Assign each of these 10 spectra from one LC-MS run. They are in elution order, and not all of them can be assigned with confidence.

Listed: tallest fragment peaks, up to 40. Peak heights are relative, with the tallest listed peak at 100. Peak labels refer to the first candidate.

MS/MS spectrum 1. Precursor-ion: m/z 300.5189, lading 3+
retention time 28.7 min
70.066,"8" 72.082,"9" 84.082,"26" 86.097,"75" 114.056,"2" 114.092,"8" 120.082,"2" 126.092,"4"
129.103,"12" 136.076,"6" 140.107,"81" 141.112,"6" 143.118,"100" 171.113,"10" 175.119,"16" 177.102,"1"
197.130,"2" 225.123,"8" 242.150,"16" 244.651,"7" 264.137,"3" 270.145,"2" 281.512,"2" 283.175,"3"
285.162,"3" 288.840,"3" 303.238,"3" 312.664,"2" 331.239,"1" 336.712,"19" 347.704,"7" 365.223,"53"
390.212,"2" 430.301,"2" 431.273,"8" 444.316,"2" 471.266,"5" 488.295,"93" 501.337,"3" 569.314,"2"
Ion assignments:
- immonium K-NH3, 84.082
- immonium L/I, 86.097
- a2, 143.118
- b2, 171.113
- y1, 175.119
- GK(prop) internal, 242.150
- y5^2+, 244.651
- y8^3+, 281.512
- y6^2+, 336.712
- y7^2+, 365.223
- y4, 431.273
- y5-NH3, 471.266
- y5, 488.295
Proposed peptide: GLGK(prop)GGAKR [90%]

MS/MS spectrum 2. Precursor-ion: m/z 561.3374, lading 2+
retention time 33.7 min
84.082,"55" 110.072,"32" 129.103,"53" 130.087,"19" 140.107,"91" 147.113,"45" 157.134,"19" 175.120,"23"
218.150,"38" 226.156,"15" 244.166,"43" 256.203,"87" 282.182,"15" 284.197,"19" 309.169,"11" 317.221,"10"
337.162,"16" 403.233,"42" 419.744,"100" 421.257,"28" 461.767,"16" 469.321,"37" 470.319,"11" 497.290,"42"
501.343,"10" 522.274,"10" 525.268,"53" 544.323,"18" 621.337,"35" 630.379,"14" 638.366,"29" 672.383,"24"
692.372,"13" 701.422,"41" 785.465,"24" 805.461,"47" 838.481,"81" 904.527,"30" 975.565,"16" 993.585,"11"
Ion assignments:
- immonium K-NH3, 84.082
- immonium H, 110.072
- y1-H2O, 129.103
- y1-NH3, 130.087
- y1, 147.113
- a1, 157.134
- y2, 218.150
- a2, 256.203
- b2, 284.197
- y3, 317.221
- b6^2+, 403.233
- y7^2+, 419.744
- b3, 421.257
- y4, 501.343
- b5, 621.337
- y5, 630.379
- y6, 701.422
- b6, 805.461
- y7, 838.481
- b7, 904.527
- b8, 975.565
Proposed peptide: K(prop)VHAEK(prop)VAK [35%]; none of these [65%]

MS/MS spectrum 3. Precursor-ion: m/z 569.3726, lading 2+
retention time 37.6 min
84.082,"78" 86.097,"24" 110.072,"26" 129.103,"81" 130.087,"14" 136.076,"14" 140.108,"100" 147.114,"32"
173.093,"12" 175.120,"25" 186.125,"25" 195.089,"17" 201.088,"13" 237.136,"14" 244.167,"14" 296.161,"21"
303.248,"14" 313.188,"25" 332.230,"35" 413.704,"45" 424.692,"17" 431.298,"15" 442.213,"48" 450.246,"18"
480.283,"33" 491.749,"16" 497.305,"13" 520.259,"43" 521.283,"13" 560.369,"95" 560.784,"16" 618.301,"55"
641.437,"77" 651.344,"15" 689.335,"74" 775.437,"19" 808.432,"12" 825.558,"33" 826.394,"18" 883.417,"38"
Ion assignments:
- immonium K-NH3, 84.082
- immonium L/I, 86.097
- y1-H2O, 129.103
- y1-NH3, 130.087
- y1, 147.114
- b2-NH3, 296.161
- b2, 313.188
- y3, 332.230
- y4, 431.298
- b3-NH3, 480.283
- b3, 497.305
- prec-H2O^2+, 560.369
- y6, 641.437
- y7, 825.558
Proposed peptide: QK(prop)K(prop)PLVGKK [90%]

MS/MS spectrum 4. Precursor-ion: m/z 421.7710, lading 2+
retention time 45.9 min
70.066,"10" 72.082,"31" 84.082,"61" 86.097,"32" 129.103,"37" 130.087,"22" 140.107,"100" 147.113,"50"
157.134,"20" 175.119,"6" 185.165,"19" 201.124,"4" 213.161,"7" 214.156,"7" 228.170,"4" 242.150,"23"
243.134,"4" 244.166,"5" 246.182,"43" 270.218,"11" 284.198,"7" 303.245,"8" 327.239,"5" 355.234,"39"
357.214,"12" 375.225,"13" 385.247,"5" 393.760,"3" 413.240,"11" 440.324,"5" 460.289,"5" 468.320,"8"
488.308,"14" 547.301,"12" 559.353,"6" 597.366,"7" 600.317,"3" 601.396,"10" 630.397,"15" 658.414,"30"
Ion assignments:
- immonium V, 72.082
- immonium K-NH3, 84.082
- immonium L/I, 86.097
- y1-H2O, 129.103
- y1-NH3, 130.087
- y1, 147.113
- a1, 157.134
- a2, 214.156
- y2-H2O, 228.170
- b2, 242.150
- IE internal, 243.134
- y2, 246.182
- GLI internal, 284.198
- a3, 327.239
- b3, 355.234
- y3-H2O, 357.214
- y3, 375.225
- GLIE internal, 413.240
- a4, 440.324
- b4, 468.320
- y4, 488.308
- b5, 597.366
- y5, 601.396
- y6, 658.414
Proposed peptide: K(prop)GLIEVK [70%]; (prop)-KGLIEVK [20%]
Same sequence; the site is what is uncertain.

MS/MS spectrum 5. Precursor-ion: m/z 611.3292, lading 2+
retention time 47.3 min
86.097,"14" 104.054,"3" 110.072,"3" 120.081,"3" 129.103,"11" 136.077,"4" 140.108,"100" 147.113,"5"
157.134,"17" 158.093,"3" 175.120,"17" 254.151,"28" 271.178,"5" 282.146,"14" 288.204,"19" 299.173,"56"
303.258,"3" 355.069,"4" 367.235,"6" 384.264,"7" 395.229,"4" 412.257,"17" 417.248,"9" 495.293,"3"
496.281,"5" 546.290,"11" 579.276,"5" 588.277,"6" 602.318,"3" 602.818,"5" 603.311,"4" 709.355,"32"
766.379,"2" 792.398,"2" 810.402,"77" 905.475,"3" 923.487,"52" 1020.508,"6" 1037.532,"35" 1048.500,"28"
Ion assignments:
- immonium L/I, 86.097
- immonium Y, 136.077
- a1, 157.134
- y1-NH3, 158.093
- y1, 175.120
- a2, 271.178
- b2-NH3, 282.146
- y2, 288.204
- b2, 299.173
- a3, 384.264
- b3-NH3, 395.229
- b3, 412.257
- y3, 417.248
- b4-H2O, 495.293
- b4-NH3, 496.281
- y4, 546.290
- prec-NH3^2+, 602.818
- y5, 709.355
- y6-H2O, 792.398
- y6, 810.402
- y7-H2O, 905.475
- y7, 923.487
- y8-NH3, 1020.508
- y8, 1037.532
Proposed peptide: K(prop)NITYEELR [85%]; none of these [15%]

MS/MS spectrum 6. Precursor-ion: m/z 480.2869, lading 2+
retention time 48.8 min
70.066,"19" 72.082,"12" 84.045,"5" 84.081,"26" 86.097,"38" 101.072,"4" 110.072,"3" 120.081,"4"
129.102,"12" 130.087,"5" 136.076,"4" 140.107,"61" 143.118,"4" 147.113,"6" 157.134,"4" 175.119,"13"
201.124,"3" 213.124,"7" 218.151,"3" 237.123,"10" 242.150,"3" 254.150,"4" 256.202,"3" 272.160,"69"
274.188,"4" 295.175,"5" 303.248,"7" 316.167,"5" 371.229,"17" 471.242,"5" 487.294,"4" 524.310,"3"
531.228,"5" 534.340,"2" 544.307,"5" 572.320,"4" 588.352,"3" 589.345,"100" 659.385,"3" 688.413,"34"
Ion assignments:
- immonium P, 70.066
- immonium V, 72.082
- immonium F, 120.081
- y1, 175.119
- b2-H2O, 254.150
- b2, 272.160
- y2, 274.188
- y5^2+, 295.175
- PAF internal, 316.167
- b3, 371.229
- y5-NH3, 572.320
- y5, 589.345
- y6, 688.413
Proposed peptide: SK(prop)VPAFVR [90%]

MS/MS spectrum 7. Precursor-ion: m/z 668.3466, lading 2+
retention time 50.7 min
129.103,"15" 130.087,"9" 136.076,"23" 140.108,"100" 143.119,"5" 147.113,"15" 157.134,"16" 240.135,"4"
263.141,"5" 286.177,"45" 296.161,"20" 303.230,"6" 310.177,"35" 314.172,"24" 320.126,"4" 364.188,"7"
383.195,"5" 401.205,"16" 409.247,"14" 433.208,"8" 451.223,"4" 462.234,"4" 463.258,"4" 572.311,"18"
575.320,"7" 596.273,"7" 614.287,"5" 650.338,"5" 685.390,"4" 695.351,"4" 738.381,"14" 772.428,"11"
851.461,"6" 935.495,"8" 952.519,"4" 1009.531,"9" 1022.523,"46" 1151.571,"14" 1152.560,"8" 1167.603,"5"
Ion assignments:
- y1-H2O, 129.103
- y1-NH3, 130.087
- immonium Y, 136.076
- y1, 147.113
- a1, 157.134
- YV internal, 263.141
- a2, 286.177
- b2-H2O, 296.161
- y2, 310.177
- b2, 314.172
- YSI internal, 364.188
- b3-H2O, 383.195
- b3, 401.205
- y3, 409.247
- SYSI internal, 451.223
- SIYV internal, 463.258
- y4, 572.311
- y5, 685.390
- y6, 772.428
- y7, 935.495
- y8, 1022.523
- y9, 1151.571
Proposed peptide: K(prop)ESYSIYVYK [80%]; (prop)-KESYSIYVYK [10%]
Same sequence; the site is what is uncertain.

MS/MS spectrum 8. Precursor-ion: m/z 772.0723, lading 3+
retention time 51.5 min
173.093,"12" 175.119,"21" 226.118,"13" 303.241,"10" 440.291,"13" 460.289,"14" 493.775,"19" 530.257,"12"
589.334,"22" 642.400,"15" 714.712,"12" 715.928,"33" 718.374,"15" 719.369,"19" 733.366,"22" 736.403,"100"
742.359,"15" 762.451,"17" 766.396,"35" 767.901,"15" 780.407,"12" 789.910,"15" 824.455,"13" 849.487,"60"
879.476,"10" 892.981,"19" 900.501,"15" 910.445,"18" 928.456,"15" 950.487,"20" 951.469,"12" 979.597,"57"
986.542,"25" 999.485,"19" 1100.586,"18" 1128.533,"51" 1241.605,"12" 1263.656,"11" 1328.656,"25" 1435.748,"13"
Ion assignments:
- b2, 173.093
- y1, 175.119
- y3, 460.289
- y7^2+, 493.775
- b5, 530.257
- y4, 589.334
- y17^3+, 714.712
- y11^2+, 718.374
- y5-NH3, 719.369
- b13^2+, 733.366
- y5, 736.403
- prec-NH3^3+, 766.396
- y12^2+, 767.901
- b7, 780.407
- b14^2+, 789.910
- y13^2+, 824.455
- y6, 849.487
- b8, 879.476
- y14^2+, 892.981
- y15^2+, 950.487
- y7, 986.542
- y8, 1100.586
- y9, 1263.656
- b12, 1328.656
- y11, 1435.748
Proposed peptide: TANKDHLVTAYNHLFETK(prop)R [90%]

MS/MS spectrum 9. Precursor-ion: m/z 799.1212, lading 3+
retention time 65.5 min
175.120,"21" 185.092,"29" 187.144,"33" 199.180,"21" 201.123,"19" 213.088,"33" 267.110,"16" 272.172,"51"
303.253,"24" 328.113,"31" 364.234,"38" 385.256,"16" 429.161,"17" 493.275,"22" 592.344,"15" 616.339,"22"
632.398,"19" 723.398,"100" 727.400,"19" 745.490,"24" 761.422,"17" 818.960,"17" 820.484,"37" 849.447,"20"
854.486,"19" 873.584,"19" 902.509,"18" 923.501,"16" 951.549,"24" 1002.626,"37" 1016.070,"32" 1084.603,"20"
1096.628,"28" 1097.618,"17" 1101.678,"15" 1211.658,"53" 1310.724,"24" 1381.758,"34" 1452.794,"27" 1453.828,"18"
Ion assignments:
- a2, 199.180
- b3, 364.234
- b4, 493.275
- b5, 592.344
- y5, 632.398
- y18^3+, 723.398
- y6, 745.490
- b7, 849.447
- y7, 873.584
- y16^2+, 951.549
- y8, 1002.626
- y17^2+, 1016.070
- y18^2+, 1084.603
- y9, 1101.678
Proposed peptide: LLHEVQELTTEVEKIK(prop)TTVK with an M+1 precursor [60%]; LLHEVQELTTEVEKIKTTVK(prop) with an M+1 precursor [10%]; none of these [30%]
Same sequence; the site is what is uncertain.

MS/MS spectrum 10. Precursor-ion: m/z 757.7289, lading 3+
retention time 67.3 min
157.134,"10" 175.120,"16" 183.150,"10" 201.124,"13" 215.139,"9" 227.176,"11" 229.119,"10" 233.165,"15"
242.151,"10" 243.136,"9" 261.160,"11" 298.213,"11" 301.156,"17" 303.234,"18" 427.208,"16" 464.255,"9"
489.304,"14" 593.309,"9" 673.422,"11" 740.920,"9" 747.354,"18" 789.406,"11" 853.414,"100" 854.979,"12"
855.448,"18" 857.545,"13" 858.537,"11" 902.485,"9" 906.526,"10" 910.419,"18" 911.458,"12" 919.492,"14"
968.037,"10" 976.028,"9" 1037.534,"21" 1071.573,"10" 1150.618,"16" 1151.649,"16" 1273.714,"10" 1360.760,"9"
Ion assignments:
- a2, 233.165
- b2, 261.160
- y7^2+, 427.208
- y4, 464.255
- b6, 747.354
- y7, 853.414
- b7, 910.419
- y8, 1037.534
- y9, 1150.618
- y11, 1360.760
Proposed peptide: FLEEEVYPLLK(prop)PYESVMK with an M+1 precursor [40%]; none of these [60%]

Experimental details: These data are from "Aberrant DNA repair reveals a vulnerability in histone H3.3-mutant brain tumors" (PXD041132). The sample is from Homo sapiens. Conditions of this sample: strain: U2OS; material: cells (histone gel bands from total extract). Proteins were subjected to digestion with trypsin. Spectra were acquired by HCD fragmentation; the instrument was Q Exactive HF.